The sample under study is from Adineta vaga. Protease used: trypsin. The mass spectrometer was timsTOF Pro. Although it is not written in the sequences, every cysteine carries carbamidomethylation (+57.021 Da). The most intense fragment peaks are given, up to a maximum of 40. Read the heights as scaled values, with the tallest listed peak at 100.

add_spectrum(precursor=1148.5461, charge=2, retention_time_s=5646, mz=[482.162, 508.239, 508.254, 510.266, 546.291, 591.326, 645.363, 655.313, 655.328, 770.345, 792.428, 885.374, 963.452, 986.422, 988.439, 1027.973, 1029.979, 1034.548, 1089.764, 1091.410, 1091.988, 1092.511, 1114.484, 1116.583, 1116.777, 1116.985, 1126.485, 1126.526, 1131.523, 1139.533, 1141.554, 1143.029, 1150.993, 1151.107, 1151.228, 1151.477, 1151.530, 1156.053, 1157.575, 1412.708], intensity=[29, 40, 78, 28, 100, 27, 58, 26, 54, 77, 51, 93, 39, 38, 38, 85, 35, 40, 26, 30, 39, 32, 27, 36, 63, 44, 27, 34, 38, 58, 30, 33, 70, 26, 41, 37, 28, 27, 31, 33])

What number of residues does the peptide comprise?
Residues: 18.

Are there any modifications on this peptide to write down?
No, there is none to report.

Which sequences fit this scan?
* IQEHFDDTFEELFVELER - 99%

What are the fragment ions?
508.254  b4
546.291  y4
645.363  y5
655.313  b5
770.345  b6
792.428  y6
885.374  b7
963.452  y15++
986.422  b8
988.439  b16-NH3++
1027.973  y16++
1034.548  y8
1091.988  y17++
1139.533  precursor-H2O++